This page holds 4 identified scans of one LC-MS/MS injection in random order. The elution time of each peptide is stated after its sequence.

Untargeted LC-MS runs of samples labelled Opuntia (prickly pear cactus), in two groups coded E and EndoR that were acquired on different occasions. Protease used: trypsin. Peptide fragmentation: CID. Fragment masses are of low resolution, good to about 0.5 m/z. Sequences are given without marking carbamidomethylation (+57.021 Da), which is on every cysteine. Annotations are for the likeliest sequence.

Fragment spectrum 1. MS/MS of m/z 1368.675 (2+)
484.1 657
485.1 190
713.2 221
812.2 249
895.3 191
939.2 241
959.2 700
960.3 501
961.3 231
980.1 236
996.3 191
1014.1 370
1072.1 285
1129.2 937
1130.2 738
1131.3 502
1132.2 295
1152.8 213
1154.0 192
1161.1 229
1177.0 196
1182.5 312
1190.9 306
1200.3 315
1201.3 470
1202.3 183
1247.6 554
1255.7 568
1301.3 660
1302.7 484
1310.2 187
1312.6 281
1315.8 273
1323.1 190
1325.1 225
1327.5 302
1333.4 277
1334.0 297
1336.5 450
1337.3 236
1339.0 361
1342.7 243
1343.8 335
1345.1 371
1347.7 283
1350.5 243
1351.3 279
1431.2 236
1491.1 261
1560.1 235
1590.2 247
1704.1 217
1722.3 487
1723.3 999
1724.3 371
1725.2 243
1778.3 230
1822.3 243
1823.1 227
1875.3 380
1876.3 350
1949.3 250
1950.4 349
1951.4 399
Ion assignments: y4 (484.1) | y6 (713.2) | y7 (812.2) | y8 (959.2) | y9 (1072.1) | y10 (1129.2) | y11 (1200.3) | y12 (1301.3) | y23(2+) (1247.6) | b10 (1014.1) | b10-18 (996.3) | y4 iso1 (485.1) | y8 iso1 (960.3) | y10 iso1 (1130.2)
Proposed sequence: LEGDSATIQVYEETAGLM(ox)VNDPVLR
Probability: 0.99
RT (min): 74.3

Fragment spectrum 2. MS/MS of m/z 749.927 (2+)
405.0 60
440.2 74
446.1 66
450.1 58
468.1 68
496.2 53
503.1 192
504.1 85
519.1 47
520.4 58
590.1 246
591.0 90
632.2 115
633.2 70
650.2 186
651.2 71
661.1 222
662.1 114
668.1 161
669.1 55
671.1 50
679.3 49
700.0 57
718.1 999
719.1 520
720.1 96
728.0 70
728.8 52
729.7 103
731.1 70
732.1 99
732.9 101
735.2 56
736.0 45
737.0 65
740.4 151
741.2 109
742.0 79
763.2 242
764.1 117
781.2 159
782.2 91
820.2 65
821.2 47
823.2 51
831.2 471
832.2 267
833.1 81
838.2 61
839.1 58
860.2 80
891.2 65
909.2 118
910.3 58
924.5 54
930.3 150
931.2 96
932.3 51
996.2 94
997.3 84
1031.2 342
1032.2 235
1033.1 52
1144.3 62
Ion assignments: y4 (446.1) | y5 (503.1) | y6 (590.1) | y7 (661.1) | y8 (718.1) | y9 (831.2) | y10 (930.3) | y11 (1031.2) | y12 (1144.3) | b5 (468.1) | b7 (668.1) | b8 (781.2) | b9 (838.2) | b10 (909.2) | b11 (996.2) | b5-18 (450.1) | b7-18 (650.2) | b8-18 (763.2) | b9-18 (820.2) | b10-18 (891.2) | y5 iso1 (504.1) | y6 iso1 (591.0) | b7-18 iso1 (651.2) | y7 iso1 (662.1) | b7 iso1 (669.1) | y8 iso1 (719.1) | b8-18 iso1 (764.1) | b8 iso1 (782.2) | y9 iso1 (832.2) | b10 iso1 (910.3) | y10 iso1 (931.2) | y11 iso1 (1032.2)
Proposed sequence: GPLSITVLGASGDLAK
Probability: 0.99
RT (min): 63.8

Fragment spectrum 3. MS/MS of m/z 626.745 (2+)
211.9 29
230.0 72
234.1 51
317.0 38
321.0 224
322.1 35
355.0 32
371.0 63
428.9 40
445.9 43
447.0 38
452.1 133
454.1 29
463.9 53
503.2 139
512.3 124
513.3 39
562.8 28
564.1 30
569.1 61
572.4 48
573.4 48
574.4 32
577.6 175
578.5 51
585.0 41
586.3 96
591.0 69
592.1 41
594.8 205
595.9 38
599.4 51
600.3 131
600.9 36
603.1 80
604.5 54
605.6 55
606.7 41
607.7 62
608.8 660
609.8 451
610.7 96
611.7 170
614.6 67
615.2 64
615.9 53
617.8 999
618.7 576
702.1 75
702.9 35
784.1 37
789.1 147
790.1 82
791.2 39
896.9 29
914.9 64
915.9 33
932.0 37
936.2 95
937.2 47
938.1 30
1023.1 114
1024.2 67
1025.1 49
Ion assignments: y2 (234.1) | y3 (321.0) | y4 (452.1) | y5 (615.2) | y6 (702.1) | y7 (789.1) | y8 (936.2) | y9 (1023.1) | y9(2+) (512.3) | b2 (230.0) | b3 (317.0) | b4 (463.9) | b8 (932.0) | y9-18(2+) (503.2) | b2-18 (211.9) | b4-18 (445.9) | b7-17 (784.1) | precursor-18(2+) (617.8) | y6 iso1 (702.9) | y7 iso1 (790.1) | y8 iso1 (937.2) | y9 iso1 (1024.2)
Proposed sequence: DNSM(ox)SSYMSSK
Probability: 0.99
RT (min): 21.3

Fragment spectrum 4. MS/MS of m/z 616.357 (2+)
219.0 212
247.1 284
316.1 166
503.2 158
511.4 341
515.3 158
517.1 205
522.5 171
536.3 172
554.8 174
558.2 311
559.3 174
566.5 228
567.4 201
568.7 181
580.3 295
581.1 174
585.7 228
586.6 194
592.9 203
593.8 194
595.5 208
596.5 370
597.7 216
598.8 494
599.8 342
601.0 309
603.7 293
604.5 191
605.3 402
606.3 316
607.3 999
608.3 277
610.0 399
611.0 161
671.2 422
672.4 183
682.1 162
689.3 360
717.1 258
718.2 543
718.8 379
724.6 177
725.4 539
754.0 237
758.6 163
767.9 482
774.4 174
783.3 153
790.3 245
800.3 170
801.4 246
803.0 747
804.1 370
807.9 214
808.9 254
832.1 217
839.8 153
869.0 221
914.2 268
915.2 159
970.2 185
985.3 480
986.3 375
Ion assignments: y5 (558.2) | y6 (671.2) | y7 (800.3) | y8 (914.2) | y9 (985.3) | b2 (247.1) | a2 (219.0) | precursor-18(2+) (607.3) | y6 iso1 (672.4) | y8 iso1 (915.2) | y9 iso1 (986.3)
Proposed sequence: VFANEINLAIK
Probability: 0.98
RT (min): 55.9